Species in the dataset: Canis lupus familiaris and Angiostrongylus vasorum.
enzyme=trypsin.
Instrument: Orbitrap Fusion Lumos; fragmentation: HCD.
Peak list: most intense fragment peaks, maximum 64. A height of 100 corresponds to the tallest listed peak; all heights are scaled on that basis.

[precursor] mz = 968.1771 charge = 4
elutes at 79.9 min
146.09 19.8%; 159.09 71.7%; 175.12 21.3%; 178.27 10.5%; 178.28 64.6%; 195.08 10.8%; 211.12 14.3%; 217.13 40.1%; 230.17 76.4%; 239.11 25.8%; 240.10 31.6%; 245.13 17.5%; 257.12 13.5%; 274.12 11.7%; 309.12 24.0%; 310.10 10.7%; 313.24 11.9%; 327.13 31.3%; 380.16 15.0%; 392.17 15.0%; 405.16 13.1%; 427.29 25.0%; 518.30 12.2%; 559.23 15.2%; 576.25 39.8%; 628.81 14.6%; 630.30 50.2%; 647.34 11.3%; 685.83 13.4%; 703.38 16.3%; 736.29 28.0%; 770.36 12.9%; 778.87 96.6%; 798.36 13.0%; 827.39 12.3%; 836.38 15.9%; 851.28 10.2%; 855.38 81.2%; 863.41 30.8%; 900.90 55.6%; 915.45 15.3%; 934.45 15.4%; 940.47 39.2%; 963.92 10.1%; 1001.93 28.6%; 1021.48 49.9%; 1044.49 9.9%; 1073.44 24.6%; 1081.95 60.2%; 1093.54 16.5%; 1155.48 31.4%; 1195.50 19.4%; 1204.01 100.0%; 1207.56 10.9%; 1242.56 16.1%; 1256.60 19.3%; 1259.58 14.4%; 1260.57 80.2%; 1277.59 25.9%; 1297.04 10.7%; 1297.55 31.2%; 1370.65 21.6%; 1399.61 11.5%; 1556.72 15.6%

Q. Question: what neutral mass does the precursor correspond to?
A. It is 3868.679 Da, since (m/z − 1.00728) × 4 gives that value.

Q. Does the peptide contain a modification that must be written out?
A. Affirmative: carbamidomethylation on C5, a TMT 6/10/11-plex tag on K6, carbamidomethylation on C13, a TMT 6/10/11-plex tag on K21, carbamidomethylation on C22 and carbamidomethylation on C26.

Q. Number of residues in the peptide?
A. It contains 27 residues.

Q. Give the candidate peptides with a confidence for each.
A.
1. QQSAC[+57.0215]K[+229.1629]ETDWPFC[+57.0215]SDEDWNYK[+229.1629]C[+57.0215]PSGC[+57.0215]R [near certain, 99%]

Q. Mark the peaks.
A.
y1 +R 175.12
y3 +GC[+57.0215] 392.17
y5 +PS 576.25
y6 +C[+57.0215] 736.29
y7 +K[+229.1629] 1093.54
y8 +Y 1256.60
y8++ 628.81
y9 +N 1370.65
y9++ 685.83
y10 +W 1556.72
y10++ 778.87
y11++ +D 836.38
y12++ +E 900.90
y14++ +SD 1001.93
y15++ +C[+57.0215] 1081.95
y16++ +F 1155.48
y17++ +P 1204.01
y18++ +W 1297.04
b2 +QQ 257.12
b9 1277.59
y5-NH3 559.23
y15-NH3++ 1073.44
y17-NH3++ 1195.50
b2-H2O 239.11
b2-NH3 240.10
b3-NH3 327.13
b6-NH3 915.45
b7-NH3 1044.49
b9-H2O 1259.58
b9-NH3 1260.57
b9-H2O++ 630.30
prec-NH3++++ 963.92
PF-CO internal 217.13
PF internal 245.13
PFC[+57.0215] internal 405.16
C[+57.0215]K[+229.1629] internal 518.30
C[+57.0215]K[+229.1629]E internal 647.34
K[+229.1629]ETD internal 703.38
W immonium 159.09
intact tag 230.17
y18++ 13C 1297.55

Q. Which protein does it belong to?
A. Fibrinogen alpha chain (FGA, A0A8I3NBI4, Canis lupus), residues 43 to 69.

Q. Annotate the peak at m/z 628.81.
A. That peak, m/z 628.81, is y8++: the last 8 residues (YKCPSGCR), charge 2+.

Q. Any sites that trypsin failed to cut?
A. The enzyme failed to cut after K6 and K21, giving a count of 2.

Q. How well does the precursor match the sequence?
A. The calculated m/z comes out at 968.1759, for an error of +1.3 ppm.